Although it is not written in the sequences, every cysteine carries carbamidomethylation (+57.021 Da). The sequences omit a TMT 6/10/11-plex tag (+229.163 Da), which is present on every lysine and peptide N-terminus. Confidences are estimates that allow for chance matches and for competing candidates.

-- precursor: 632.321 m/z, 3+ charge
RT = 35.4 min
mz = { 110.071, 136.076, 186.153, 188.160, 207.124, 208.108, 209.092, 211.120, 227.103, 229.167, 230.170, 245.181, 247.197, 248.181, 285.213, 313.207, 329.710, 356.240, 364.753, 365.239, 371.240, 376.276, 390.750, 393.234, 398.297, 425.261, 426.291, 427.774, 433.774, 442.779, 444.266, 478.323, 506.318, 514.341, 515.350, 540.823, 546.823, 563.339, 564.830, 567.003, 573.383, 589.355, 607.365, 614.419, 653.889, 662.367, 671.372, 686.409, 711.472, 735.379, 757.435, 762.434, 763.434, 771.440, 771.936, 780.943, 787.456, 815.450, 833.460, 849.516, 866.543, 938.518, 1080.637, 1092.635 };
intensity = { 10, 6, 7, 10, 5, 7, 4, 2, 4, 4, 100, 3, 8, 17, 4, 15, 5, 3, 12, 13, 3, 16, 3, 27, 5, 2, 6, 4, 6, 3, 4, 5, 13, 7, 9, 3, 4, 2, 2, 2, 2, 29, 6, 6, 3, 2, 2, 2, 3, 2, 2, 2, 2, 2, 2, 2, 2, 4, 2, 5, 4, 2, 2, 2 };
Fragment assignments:
y1 +K	376.276
y4++ +PVR	364.753
b1 +Y	393.234
b2 +I	506.318
b3 +T	607.365
b5 +PE	833.460
y2-NH3	515.350
y3-NH3	614.419
y4-NH3	711.472
y4-NH3++	356.240
b3-H2O	589.355
b4-H2O	686.409
b5-H2O	815.450
a1	365.239
a2	478.323
imm. Y	136.076
whole tag	230.170
Shortlist:
#1 YITPES[+79.9663]S[+79.9663]PVRK [possible]
#2 YIT[+79.9663]PESS[+79.9663]PVRK [possible]
#3 YIT[+79.9663]PES[+79.9663]SPVRK [unlikely]
From protein: TBC1 domain family member 16 (TBC1D16, Q8TBP0)
Protein positions: 97-107
Species: Homo sapiens

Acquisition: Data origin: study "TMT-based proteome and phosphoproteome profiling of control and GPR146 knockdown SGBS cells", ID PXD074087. Species: Homo sapiens. The study asks how the orphan receptor GPR146 shapes protein abundance and phosphorylation signalling in human SGBS preadipocytes. Control and GPR146 knockdown cells (three replicates each) were multiplexed with TMT6plex and analysed as total proteome input and as TiO2-enriched phosphopeptides, each fractionated by high-pH reversed phase. Sample details: strain: SGBS; material: preadipocyte cells; extract: TiO2-enriched phosphopeptides; multiplexed conditions: control and GPR146 knockdown, 3 replicates each. The peptides result from digestion with trypsin. Fragmentation by HCD; spectra measured on Orbitrap Fusion Lumos.